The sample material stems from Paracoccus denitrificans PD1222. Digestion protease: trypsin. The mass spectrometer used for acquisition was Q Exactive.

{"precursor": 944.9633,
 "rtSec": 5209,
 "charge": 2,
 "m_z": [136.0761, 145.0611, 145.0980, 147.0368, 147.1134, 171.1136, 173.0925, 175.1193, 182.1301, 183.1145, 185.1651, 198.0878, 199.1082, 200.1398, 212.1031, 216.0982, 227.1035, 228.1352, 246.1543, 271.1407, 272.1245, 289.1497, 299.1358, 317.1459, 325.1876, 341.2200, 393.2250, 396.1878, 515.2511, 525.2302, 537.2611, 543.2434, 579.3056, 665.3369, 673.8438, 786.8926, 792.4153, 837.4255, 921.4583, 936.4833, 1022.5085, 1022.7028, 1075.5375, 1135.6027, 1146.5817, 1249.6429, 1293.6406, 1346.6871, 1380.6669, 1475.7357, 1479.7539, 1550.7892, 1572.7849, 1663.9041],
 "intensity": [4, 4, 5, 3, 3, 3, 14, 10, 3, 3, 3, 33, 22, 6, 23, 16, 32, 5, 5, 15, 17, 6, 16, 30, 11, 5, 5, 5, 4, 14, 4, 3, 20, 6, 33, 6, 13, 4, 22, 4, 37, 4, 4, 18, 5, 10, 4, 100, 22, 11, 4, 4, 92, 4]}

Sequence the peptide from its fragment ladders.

The precursor m/z of 944.9633 at charge 2+ translates to a neutral mass of 1887.912 Da.

The y-ion series, read from the C-terminus, with a start of 19.018 (water plus a proton):
y1 175.1193: +156.1015 = R
y2 246.1543: +71.0350 = A
y3 393.2250: +147.0707 = F
y4 579.3056: +186.0806 = W
y6 792.4153: +213.1097 = a mass that would fit G + R, or N + V
y7 921.4583: +129.0430 = E
y8 1022.5085: +101.0502 = T
y9 1135.6027: +113.0942 = L/I
y10 1249.6429: +114.0402 = N
y11 1346.6871: +97.0442 = P
y12 1475.7357: +129.0486 = E
y13 1572.7849: +97.0492 = P
Delta (MH+ - last y): 316.13 = a mass that would fit C(+57.02) + R

b series, N-terminal residue first, counted from a proton (1.007):
b2 145.0611: +144.0538 = a mass that would fit G + S
b3 216.0982: +71.0371 = A
b4 317.1459: +101.0477 = T
b6 543.2434: +226.0975 = a mass that would fit E + P

These singly charged ions give only part of the sequence: [144.0538 Da]ATPEPNLTE[213.1097 Da]WFAR. L is written for L/I.

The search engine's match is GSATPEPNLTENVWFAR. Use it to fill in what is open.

144.0538: GS, 144.053 by calculation
213.1097: NV, 213.111 by calculation
Its calculated mass is 1887.912 Da, and the precursor gives 1887.912.

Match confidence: almost certain, 99%
Annotated peaks: b2+ 145.0611, internal AT-CO 145.0980, internal TP-CO 171.1136, internal AT 173.0925, y1+ 175.1193, b3-H2O+ 198.0878, internal TP 199.1082, internal NL-CO 200.1398, internal PN 212.1031, b3+ 216.0982, internal PE 227.1035, internal NL 228.1352, y2+ 246.1543, a4+ 289.1497, b4-H2O+ 299.1358, b4+ 317.1459, internal PNL 325.1876, y3+ 393.2250, b5-H2O+ 396.1878, a6+ 515.2511, b6-H2O+ 525.2302, b6+ 543.2434, y4+ 579.3056, y11-NH3++ 665.3369, y11++ 673.8438, y13++ 786.8926, y6+ 792.4153, y14++ 837.4255, y7+ 921.4583, y8+ 1022.5085, y9+ 1135.6027, y10+ 1249.6429, y11+ 1346.6871, y12+ 1475.7357, y13+ 1572.7849